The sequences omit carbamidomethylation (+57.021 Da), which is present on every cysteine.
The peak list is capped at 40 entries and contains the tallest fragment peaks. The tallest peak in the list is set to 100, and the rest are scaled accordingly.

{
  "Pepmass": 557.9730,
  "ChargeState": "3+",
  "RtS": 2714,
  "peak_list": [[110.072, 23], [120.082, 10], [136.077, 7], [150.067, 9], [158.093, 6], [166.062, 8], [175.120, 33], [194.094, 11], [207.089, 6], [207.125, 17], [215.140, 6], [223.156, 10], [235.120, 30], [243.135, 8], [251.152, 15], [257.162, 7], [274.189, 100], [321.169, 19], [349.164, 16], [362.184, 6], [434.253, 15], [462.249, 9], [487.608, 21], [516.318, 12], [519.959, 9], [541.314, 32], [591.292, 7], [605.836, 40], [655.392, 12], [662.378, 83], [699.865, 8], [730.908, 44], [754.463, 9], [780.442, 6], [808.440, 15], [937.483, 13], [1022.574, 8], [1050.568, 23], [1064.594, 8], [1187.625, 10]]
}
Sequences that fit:
1) GGPHLEYFVRLEVR (prob. 99%)
Modified residues: none
Error: +4.7 ppm
Explained intensity: 86%
Protein match: Tyrosine 3-monooxygenase (TH, P07101)
Observed mass: 1670.897 Da
Order taken from the database: Y7-R10, L11-E12
Peaks accounted for: 110.072 = imm. H, 120.082 = imm. F, 136.077 = imm. Y, 158.093 = y_1-NH3, 175.120 = y_1, 194.094 = b_3-H2O, 207.125 = int. PH-CO, 215.140 = int. LE-CO, 223.156 = int. HL-CO, 235.120 = int. PH, 243.135 = int. LE, 251.152 = int. HL, 257.162 = y_2-NH3, 274.189 = y_2, 321.169 = a_4, 349.164 = b_4, 434.253 = a_5, 462.249 = b_5, 487.608 = y_11 3+, 516.318 = y_4, 519.959 = y_12 3+, 541.314 = y_8 2+, 591.292 = b_6, 605.836 = y_9 2+, 655.392 = y_5-NH3, 662.378 = y_10 2+, 699.865 = b_12 2+, 730.908 = y_11 2+, 754.463 = y_6-NH3, 1064.594 = y_8-NH3

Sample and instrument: Organism(s): Homo sapiens. Fragmentation was done with HCD.